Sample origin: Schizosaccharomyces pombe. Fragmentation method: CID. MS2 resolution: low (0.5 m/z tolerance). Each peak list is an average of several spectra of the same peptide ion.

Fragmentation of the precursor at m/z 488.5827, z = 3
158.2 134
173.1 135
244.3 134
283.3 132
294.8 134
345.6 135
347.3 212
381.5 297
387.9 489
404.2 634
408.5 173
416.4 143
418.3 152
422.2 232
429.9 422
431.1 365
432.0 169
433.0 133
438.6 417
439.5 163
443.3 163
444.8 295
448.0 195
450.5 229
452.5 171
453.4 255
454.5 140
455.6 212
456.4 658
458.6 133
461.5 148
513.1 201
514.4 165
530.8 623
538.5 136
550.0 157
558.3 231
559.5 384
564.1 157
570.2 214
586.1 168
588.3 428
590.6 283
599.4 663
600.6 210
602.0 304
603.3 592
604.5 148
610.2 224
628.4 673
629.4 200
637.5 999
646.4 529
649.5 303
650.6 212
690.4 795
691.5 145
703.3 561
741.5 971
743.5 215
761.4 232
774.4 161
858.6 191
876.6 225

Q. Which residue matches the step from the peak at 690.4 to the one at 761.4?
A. The gap amounts to 71.0; the matching residue is alanine (A) at residue mass 71.0.

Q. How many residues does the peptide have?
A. Residues: 16.

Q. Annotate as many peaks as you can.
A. 347.3 = y3, 404.2 = y4, 603.3 = y6, 690.4 = y7, 761.4 = y8, 381.5 = y8 2+, 438.6 = y9 2+, 646.4 = y14 2+, 173.1 = b2, 418.3 = b5, 588.3 = b7, 703.3 = b8, 774.4 = b9, 387.9 = b9 2+, 530.8 = b12 2+, 559.5 = b13 2+, 422.2 = b10-H2O 2+, 691.5 = y7 M+1

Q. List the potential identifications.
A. TAASSAVDASQAGTVK
How sure: 99%

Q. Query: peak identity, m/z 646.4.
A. m/z: 646.4 | Ion: y14 2+ | Description: the last 14 residues (ASSAVDASQAGTVK), charge 2+

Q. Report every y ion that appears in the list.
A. y3, y4, y6, y7, y8, y9 and y14.

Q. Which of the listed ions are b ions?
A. b2, b5, b7, b8, b9, b12 and b13.